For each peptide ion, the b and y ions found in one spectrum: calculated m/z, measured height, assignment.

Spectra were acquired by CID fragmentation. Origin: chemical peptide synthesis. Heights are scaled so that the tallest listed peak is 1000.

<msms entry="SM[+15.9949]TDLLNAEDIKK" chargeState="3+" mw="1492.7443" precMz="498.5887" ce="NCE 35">
<masses>147.113 194.650 235.075 252.163 275.208 336.122 352.203 388.292 409.224 451.149 465.766 503.319 522.308 564.233 579.822 630.346 632.361 674.327 677.317 703.398 703.863 791.360 817.441 862.398 930.525 1043.609 1106.467 1219.551</masses>
<heights>5 8 88 3 11 18 30 22 84 17 45 12 67 51 119 1000 72 5 29 86 86 12 57 4 8 1 1 4</heights>
<annotation>"y1" "y3++" "b2" "y4++" "y2" "b3" "y6++" "y3" "y7++" "b4" "y8++" "y4" "y9++" "b5" "y10++" "y11++" "y5" "b12++" "b6" "y6" "y12++" "b7" "y7" "b8" "y8" "y9" "b10" "b11"</annotation>
</msms>

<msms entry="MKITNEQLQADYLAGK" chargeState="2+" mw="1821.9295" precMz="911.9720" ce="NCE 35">
<masses>260.143 275.171 373.227 388.255 474.274 479.755 551.319 579.303 588.317 618.317 666.346 717.360 718.348 737.383 782.404 810.409 838.919 845.419 846.452 865.441 958.503 978.525 1086.561 1106.584 1157.598 1235.627 1272.625 1349.670 1435.689 1450.717 1548.773 1563.801 1619.810 1676.831 1691.896</masses>
<heights>61 58 315 100 66 42 298 51 138 123 207 268 147 384 167 106 411 371 458 365 233 306 117 1000 95 261 271 114 135 417 264 174 119 105 7</heights>
<annotation>"b2" "y3" "b3" "y4" "b4" "b8++" "y5" "b10++" "b5" "y11++" "y6" "b6" "b12++" "y7" "y14++" "b14++" "b15++" "b7" "y15++" "y8" "b8" "y9" "b9" "y10" "b10" "y11" "b11" "y12" "b12" "y13" "b13" "y14" "b14" "b15" "y15"</annotation>
</msms>

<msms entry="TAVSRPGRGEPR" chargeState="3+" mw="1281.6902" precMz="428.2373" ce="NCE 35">
<masses>173.092 175.119 201.111 258.150 272.160 272.172 307.672 335.188 336.183 359.193 384.709 401.214 441.749 458.236 462.760 506.270 506.276 515.294 554.797 555.810 591.329 612.346 614.337 669.368 671.358 768.411</masses>
<heights>26 46 1 1 445 445 2 5 2 2 25 2 32 14 2 1000 1000 12 7 29 9 5 1 1 1 1</heights>
<annotation>"b2" "y1" "y3++" "b5++" "b3" "y2" "y5++" "b7++" "y6++" "b4" "y7++" "y3" "b9++" "y4" "y8++" "b10++" "y9++" "b5" "b11++" "y10++" "y11++" "b6" "y5" "b7" "y6" "y7"</annotation>
</msms>

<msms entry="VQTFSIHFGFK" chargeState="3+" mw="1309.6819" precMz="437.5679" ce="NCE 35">
<masses>147.113 176.105 228.134 294.181 318.169 329.182 351.203 374.711 407.216 418.227 476.250 480.751 491.761 498.271 509.261 542.285 563.282 582.795 606.314 635.330 676.366 748.414 813.425 835.446 960.494 982.515 1017.515</masses>
<heights>3 1 102 2 26 11 9 4 10 30 1 3 49 26 1 1000 4 10 101 19 5 6 1 42 1 2 1</heights>
<annotation>"y1" "y3++" "b2" "y2" "y5++" "b3" "y3" "y6++" "b7++" "y7++" "b4" "b8++" "y8++" "y4" "b9++" "y9++" "b5" "b10++" "y10++" "y5" "b6" "y6" "b7" "y7" "b8" "y8" "b9"</annotation>
</msms>

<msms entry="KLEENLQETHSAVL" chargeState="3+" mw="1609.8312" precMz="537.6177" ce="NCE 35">
<masses>186.118 231.170 242.186 302.207 314.177 364.203 371.229 378.698 389.239 428.232 442.727 492.753 500.271 526.298 556.291 611.807 614.314 620.812 627.346 655.323 685.333 690.841 727.398 740.376 756.389 855.457 884.447 984.500 1380.675</masses>
<heights>1 22 2 1 1 3 2 2 4 12 7 6 2 11 1 25 5 2 6 4 19 167 6 1000 10 1 3 1 1</heights>
<annotation>"b3++" "y2" "b2" "y3" "y6++" "b6++" "b3" "y7++" "y4" "b7++" "y8++" "b8++" "b4" "y5" "y10++" "b10++" "b5" "y11++" "y6" "b11++" "y12++" "b12++" "b6" "b13++" "y7" "b7" "y8" "b8" "b12"</annotation>
</msms>